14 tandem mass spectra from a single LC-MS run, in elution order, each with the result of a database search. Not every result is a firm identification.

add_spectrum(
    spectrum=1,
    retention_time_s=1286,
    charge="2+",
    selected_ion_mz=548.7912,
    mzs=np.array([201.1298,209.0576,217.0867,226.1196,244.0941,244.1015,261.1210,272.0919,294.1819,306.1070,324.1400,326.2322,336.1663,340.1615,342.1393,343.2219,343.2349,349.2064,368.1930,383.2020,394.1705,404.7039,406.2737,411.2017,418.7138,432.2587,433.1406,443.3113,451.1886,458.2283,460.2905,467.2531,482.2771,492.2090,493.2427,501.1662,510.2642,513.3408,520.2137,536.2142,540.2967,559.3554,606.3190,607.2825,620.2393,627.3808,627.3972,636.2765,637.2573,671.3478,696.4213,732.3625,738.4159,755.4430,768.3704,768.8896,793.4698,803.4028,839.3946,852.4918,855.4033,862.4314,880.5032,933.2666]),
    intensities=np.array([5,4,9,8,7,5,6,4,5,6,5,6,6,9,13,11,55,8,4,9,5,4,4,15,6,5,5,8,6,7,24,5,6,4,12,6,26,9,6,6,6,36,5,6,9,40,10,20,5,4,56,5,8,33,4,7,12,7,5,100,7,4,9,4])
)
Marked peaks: 343.23 y3, 513.34 y5, 627.38 y6, 755.44 y7, 852.49 y8, 244.09 b2, 738.42 y7-NH3, 636.28 b6-H2O, 637.26 b6-NH3, 340.16 int. NPQ, 411.20 int. PQNA
Match: ENPQNAVPVK selected as M+1
Confidence: confident
PTMs: none; Elemental formula: C47H78N14O16; Explained intensity: 40%; Cleavages seen: 5 of 9

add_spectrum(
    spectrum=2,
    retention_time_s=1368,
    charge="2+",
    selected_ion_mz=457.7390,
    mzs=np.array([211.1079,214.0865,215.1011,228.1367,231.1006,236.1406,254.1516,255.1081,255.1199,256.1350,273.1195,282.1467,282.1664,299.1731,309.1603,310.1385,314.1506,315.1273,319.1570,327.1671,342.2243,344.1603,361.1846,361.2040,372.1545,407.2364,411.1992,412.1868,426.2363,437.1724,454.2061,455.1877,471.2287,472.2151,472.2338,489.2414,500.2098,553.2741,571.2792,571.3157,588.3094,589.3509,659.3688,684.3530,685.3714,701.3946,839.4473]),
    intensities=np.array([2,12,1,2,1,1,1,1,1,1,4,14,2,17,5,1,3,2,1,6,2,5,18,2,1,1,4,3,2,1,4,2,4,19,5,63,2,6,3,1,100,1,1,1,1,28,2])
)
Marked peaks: 361.18 y3, 489.24 y4, 588.31 y5, 701.39 y6, 214.09 b2, 327.17 b3, 426.24 b4, 273.12 y2-NH3, 344.16 y3-NH3, 471.23 y4-H2O, 472.22 y4-NH3, 571.28 y5-NH3, 309.16 b3-H2O, 310.14 b3-NH3, 299.17 a3, 228.14 int. VQ
Match: [Formyl]-GQIVQADR
Confidence: leaning

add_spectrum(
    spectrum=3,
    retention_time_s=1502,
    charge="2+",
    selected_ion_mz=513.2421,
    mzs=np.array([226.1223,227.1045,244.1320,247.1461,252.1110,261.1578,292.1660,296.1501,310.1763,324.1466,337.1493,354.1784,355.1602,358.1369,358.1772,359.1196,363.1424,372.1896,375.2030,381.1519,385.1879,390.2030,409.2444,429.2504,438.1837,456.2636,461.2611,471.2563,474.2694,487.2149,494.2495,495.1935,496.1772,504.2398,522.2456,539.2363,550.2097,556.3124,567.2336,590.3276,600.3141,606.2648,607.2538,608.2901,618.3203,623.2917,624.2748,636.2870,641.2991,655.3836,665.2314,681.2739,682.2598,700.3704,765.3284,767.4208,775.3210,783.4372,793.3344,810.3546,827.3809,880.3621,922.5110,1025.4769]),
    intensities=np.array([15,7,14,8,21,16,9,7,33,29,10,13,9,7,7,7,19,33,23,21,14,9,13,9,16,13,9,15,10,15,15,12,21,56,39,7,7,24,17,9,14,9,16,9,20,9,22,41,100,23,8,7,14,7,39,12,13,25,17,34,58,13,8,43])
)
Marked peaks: 261.16 y2, 390.20 y3, 504.24 y4, 641.30 y5, 827.38 y6, 385.19 b3, 522.25 b4, 636.29 b5, 765.33 b6, 244.13 y2-NH3, 372.19 y3-H2O, 487.21 y4-NH3, 623.29 y5-H2O, 624.27 y5-NH3, 810.35 y6-NH3, 494.25 a4, 608.29 a5, 1025.48 parent, 252.11 int. HN, 296.15 int. WH-CO, 324.15 int. WH, 358.14 int. NEN, 363.14 int. HNE-H2O, 381.15 int. HNE, 495.19 int. HNEN, 567.23 int. WHNE
Match: [Formyl]-GIWHNENK
Confidence: fairly confident
PTMs: formylation on the N-terminus; Elemental formula: C45H64N14O14; Explained intensity: 58%; Cleavages seen: 5 of 7

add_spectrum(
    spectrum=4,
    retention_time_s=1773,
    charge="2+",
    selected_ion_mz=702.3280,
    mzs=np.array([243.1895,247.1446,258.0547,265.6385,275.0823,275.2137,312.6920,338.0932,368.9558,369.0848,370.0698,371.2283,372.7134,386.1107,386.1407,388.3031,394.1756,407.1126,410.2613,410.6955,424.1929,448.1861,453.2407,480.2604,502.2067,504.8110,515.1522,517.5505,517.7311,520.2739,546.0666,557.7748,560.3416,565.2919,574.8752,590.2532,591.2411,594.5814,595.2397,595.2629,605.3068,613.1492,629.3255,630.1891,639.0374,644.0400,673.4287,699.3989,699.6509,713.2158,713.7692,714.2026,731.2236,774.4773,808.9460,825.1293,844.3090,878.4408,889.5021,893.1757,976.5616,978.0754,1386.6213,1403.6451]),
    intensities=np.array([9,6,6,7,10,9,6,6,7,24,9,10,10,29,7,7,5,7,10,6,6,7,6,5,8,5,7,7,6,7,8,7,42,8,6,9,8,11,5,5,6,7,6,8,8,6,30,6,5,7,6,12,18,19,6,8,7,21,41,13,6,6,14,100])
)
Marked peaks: 560.34 y5, 673.43 y6, 774.48 y7, 889.50 y8, 565.29 y10^2, 275.08 b2, 386.11 b3, 515.15 b4, 630.19 b5, 731.22 b6, 844.31 b7, 258.05 b2-NH3, 369.08 b3-NH3, 613.15 b5-NH3, 713.22 b6-H2O, 714.20 b6-NH3, 1403.65 parent
Match: C[Carbamidomethyl]NQ[Ammonia-loss]EDTIGDLKK
Confidence: leaning

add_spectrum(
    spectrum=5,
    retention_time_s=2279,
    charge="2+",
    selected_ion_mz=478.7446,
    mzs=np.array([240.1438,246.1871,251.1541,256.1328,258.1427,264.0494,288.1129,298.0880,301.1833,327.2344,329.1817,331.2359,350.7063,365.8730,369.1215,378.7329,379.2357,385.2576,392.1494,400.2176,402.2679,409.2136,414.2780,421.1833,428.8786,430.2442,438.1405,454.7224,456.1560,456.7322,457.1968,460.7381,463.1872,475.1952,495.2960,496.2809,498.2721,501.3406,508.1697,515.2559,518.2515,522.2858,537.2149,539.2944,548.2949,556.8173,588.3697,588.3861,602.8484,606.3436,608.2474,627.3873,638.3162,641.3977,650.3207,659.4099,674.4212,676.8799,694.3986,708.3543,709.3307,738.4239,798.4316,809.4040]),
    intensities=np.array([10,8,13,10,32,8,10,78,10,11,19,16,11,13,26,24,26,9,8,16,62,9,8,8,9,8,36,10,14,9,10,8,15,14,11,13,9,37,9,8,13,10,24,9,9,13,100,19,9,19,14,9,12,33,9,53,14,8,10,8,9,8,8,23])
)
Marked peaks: 331.24 y3, 402.27 y4, 501.34 y5, 588.37 y6, 659.41 y7, 378.73 y8^2, 298.09 b3, 369.12 b4, 456.16 b5, 641.40 y7-H2O, 438.14 b5-H2O, 537.21 b6-H2O, 608.25 b7-H2O, 329.18 int. ASVA
Match: C[Pyro-carbamidomethyl]GPASVAAIK
Confidence: leaning

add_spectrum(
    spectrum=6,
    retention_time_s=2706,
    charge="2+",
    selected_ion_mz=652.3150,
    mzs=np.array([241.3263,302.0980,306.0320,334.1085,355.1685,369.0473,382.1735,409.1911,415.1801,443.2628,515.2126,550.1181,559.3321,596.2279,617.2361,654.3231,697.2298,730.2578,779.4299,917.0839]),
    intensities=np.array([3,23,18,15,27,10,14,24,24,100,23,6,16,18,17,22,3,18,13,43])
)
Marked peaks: 443.26 y4, 302.10 b3, 415.18 b4, 617.24 b6, 730.26 b7-H2O, 334.11 int. DSM
Match: [Formyl]-GESIDSMIPAQK
Confidence: tentative

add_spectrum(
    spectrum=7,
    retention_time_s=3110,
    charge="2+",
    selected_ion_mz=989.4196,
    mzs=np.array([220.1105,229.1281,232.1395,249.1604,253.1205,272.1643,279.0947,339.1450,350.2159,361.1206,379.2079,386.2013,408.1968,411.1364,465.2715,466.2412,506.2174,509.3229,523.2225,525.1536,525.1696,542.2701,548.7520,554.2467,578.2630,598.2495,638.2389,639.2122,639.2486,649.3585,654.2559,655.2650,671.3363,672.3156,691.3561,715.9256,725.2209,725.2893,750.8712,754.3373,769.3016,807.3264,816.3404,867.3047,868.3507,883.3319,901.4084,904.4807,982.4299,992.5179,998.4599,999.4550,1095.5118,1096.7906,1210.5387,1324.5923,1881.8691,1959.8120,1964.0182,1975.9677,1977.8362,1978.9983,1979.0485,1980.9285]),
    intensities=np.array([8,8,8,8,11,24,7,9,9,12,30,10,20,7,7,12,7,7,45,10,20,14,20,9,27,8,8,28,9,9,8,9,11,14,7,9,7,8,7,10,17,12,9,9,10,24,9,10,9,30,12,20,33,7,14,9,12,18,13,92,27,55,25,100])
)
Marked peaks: 232.14 y2, 379.21 y3, 542.27 y4, 901.41 y7, 998.46 y8, 1095.51 y9, 1324.59 y11, 408.20 b3, 523.22 b4, 654.26 b5, 769.30 b6, 883.33 b7, 1977.84 parent, 361.12 int. MDN, 525.17 int. YDMD, 554.25 int. PPSE[Methyl]E
Match: MLYDMDNPPSE[Methyl]EYFGR
Confidence: tentative
Alternative assignments: MLYDMDNPPSEE[Methyl]YFGR - tentative
The peaks do not settle the modification site.

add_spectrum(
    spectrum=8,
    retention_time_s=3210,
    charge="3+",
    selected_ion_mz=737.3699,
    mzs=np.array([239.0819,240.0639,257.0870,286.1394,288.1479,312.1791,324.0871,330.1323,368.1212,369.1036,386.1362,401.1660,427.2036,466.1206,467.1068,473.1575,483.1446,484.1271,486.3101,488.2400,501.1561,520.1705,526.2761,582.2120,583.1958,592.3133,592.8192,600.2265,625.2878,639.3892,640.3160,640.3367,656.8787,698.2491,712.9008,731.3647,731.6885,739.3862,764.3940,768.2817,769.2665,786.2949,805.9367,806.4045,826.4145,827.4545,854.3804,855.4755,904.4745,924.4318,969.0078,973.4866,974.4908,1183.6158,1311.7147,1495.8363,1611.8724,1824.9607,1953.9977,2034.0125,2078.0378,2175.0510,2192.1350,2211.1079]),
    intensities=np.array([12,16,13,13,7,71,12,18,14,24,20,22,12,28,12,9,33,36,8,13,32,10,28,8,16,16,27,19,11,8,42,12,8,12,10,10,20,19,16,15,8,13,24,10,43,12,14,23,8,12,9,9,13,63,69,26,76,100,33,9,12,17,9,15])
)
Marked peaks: 312.18 y2, 427.20 y3, 526.28 y4, 640.32 y5, 739.39 y6, 826.41 y7, 973.49 y8, 1183.62 y10, 592.31 y10^2, 1311.71 y11, 712.90 y12^2, 1495.84 y13, 805.94 y14^2, 855.48 y15^2, 1824.96 y16, 1954.00 y17, 257.09 b2, 386.14 b3, 501.16 b4, 600.23 b5, 786.29 b7, 904.47 y16-NH3^2, 239.08 b2-H2O, 240.06 b2-NH3, 368.12 b3-H2O, 369.10 b3-NH3, 483.14 b4-H2O, 484.13 b4-NH3, 582.21 b5-H2O, 583.20 b5-NH3, 768.28 b7-H2O, 769.27 b7-NH3, 731.36 parent-H2O^3, 731.69 parent-NH3^3, 286.14 int. VDA, 330.13 int. DVD, 401.17 int. DVDA, 486.31 int. KPLF
Match: [Formyl]-NNEDVDAIKPLFSVNVDHR
Confidence: tentative

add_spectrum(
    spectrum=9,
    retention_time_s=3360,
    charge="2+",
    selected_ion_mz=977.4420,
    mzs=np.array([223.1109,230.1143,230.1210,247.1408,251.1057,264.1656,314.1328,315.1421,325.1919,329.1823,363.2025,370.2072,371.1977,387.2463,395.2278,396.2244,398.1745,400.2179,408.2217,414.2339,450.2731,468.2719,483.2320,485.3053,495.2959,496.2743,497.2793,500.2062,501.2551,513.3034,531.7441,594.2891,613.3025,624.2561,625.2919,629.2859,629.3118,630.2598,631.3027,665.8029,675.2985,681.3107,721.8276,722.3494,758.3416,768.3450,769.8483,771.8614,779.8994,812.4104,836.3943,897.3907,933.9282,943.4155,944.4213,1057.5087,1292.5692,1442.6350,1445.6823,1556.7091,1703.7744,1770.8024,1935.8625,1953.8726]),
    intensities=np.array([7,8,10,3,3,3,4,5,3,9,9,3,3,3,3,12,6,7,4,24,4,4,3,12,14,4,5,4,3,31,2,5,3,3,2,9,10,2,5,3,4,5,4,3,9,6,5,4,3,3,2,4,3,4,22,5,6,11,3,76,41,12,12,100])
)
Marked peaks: none
Match: unknown

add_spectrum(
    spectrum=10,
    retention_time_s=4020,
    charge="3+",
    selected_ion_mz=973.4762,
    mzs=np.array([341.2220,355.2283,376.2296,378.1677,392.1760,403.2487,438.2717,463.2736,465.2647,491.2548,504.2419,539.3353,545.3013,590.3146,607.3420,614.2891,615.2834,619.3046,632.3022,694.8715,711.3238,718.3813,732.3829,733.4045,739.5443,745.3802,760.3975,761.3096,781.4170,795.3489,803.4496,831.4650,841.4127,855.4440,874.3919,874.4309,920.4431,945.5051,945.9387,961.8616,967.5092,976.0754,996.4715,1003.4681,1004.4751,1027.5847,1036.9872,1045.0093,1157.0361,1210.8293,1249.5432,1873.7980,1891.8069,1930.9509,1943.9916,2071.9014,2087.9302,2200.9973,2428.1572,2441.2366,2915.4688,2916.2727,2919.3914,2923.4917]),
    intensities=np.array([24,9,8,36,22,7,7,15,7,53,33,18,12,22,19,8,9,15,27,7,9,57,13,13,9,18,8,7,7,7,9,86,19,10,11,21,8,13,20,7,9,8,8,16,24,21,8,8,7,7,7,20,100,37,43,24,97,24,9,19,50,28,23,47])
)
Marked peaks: none
Match: none found

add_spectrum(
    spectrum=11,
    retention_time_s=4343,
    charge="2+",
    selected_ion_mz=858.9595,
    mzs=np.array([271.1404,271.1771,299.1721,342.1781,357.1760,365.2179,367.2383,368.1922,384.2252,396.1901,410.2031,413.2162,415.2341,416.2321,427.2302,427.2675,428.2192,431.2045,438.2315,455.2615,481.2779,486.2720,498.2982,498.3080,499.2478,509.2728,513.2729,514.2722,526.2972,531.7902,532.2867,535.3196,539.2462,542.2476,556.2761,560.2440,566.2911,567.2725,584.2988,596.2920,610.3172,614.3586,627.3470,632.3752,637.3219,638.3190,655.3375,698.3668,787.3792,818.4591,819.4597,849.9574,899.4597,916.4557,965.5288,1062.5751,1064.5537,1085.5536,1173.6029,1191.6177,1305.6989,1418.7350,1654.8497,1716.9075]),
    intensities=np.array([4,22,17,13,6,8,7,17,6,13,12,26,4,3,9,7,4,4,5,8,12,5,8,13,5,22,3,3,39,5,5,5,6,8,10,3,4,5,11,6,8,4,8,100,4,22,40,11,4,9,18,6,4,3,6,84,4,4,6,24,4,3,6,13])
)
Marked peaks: none
Match: no reliable match

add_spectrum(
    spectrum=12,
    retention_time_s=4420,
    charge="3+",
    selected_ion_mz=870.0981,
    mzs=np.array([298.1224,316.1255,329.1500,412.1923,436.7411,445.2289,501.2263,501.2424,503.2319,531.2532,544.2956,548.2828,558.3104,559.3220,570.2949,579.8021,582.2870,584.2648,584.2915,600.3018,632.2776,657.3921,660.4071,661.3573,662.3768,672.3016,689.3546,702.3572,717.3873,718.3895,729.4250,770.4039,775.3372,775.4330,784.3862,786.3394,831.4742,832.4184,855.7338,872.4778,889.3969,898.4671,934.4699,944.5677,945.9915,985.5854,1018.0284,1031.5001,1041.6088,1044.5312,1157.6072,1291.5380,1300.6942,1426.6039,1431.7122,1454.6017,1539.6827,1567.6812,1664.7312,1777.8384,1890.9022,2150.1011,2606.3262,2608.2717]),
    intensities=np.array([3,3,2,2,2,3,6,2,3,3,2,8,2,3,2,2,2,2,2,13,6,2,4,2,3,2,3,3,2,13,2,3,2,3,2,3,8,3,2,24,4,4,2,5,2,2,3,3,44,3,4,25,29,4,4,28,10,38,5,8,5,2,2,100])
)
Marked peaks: 548.28 y4, 661.36 y5, 718.39 y6, 831.47 y7, 944.57 y8, 1041.61 y9, 1018.03 y17^2, 2150.10 y18, 1291.54 b11, 1454.60 b12, 1567.68 b13, 1664.73 b14, 1777.84 b15, 1890.90 b16, 531.25 y4-NH3, 775.34 b13-H2O^2, 1426.60 a12, 1539.68 a13, 2608.27 parent
Match: [Formyl]-MIADDHSLNHEYLPILGLPEFR
Confidence: tentative

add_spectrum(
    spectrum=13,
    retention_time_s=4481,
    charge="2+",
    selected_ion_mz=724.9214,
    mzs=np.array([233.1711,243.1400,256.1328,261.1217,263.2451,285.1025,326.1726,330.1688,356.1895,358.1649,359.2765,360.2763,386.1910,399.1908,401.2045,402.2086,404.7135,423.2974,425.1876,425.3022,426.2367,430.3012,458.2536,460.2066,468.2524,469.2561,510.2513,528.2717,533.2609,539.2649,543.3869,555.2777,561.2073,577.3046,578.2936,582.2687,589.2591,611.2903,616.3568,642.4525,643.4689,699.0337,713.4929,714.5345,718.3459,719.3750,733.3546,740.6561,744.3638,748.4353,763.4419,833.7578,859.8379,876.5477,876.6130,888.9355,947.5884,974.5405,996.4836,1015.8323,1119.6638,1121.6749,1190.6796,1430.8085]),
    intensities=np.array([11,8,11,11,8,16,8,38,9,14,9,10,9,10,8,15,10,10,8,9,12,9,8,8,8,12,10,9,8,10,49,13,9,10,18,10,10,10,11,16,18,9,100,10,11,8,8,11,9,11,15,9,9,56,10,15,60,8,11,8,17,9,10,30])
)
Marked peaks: 430.30 y4, 543.39 y5, 642.45 y6, 713.49 y7, 876.55 y8, 947.59 y9, 1119.66 y11, 330.17 b3, 401.20 b4, 616.36 y12-NH3^2, 555.28 b6-H2O, 718.35 b7-H2O
Match: SIEATAYAVLALVK
Confidence: confident
PTMs: none; Elemental formula: C67H113N15O20; Explained intensity: 41%; Cleavages seen: 8 of 13

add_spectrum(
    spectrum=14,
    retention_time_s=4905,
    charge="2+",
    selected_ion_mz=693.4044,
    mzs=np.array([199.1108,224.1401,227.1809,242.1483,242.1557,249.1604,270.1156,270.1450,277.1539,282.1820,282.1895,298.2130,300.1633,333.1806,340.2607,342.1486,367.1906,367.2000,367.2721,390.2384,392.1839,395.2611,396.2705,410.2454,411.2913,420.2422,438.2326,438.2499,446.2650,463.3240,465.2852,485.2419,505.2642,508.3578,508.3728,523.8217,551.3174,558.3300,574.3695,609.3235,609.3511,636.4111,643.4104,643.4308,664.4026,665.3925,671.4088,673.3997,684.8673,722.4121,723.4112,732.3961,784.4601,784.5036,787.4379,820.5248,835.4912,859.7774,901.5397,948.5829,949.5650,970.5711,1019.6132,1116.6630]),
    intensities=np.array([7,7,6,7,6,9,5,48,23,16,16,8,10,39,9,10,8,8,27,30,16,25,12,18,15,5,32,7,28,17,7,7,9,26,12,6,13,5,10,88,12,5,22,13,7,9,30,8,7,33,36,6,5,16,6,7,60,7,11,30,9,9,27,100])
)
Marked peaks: 333.18 y3, 446.27 y4, 609.32 y5, 722.41 y6, 835.49 y7, 948.58 y8, 1019.61 y9, 1116.66 y10, 199.11 b2, 270.15 b3, 367.20 b4, 438.23 b5, 551.32 b6, 664.40 b7, 242.15 a3, 636.41 a7, 249.16 int. LY-CO, 277.15 int. LY, 282.18 int. PAL, 298.21 int. ALL, 340.26 int. LLL, 390.24 int. LLY, 392.18 int. YID, 505.26 int. LYID, 671.41 int. PALLLY
Match: [Formyl]-IGAPALLLYIDAK
Confidence: fairly confident
PTMs: formylation on the N-terminus; Elemental formula: C66H108N14O18; Explained intensity: 60%; Cleavages seen: 9 of 12

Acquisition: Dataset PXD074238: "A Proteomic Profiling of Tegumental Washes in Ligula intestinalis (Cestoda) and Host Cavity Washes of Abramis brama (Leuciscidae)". The study characterises the host–parasite interface between Ligula intestinalis plerocercoids and their fish host, the common bream. Proteomes of tegumental washes from the parasite surface and of body cavity washes from infected and uninfected bream were compared, with each sample run in duplicate. Proteins were cut into peptides with trypsin. Tandem mass spectra were obtained on timsTOF Pro.